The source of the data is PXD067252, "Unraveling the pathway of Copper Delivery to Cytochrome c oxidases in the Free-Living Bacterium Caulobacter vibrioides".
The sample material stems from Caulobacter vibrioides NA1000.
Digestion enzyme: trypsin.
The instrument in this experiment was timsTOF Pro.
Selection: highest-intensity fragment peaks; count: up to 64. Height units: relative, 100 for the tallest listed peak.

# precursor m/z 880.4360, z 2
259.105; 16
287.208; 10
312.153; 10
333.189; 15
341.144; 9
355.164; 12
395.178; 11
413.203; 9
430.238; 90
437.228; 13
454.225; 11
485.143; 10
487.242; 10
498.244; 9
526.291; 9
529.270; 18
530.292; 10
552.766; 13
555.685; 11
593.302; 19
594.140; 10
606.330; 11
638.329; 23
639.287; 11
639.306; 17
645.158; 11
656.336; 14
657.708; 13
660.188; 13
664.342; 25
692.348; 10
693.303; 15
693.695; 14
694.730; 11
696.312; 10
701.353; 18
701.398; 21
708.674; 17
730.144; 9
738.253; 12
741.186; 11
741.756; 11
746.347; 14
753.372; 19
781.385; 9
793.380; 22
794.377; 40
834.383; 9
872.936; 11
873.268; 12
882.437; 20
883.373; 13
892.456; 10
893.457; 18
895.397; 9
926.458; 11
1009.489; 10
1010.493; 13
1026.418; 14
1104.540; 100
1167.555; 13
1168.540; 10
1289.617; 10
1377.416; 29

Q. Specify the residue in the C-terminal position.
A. Arginine (R)

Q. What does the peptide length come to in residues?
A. Peptide length = 17 residues.

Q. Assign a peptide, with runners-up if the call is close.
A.
- GLVNSGQPDVEAYPGTR, probability 99%

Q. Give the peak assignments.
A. 259.11 (internal NSG) | 312.15 (internal PDV) | 333.19 (y3) | 341.14 (internal QPD) | 430.24 (y4) | 454.23 (b5-NH3) | 552.77 (y10^2) | 593.30 (y5) | 638.33 (b7-H2O) | 639.31 (b7-NH3) | 656.34 (b7) | 664.34 (y6) | 793.38 (y7) | 892.46 (y8) | 1104.54 (y10) | 1167.56 (b12) | 1289.62 (y12)

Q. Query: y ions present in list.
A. y3, y4, y5, y6, y7, y8, y10 and y12.

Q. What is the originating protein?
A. TonB-dependent receptor (CCNA_00170, A0A0H3C649), residues 812 to 828.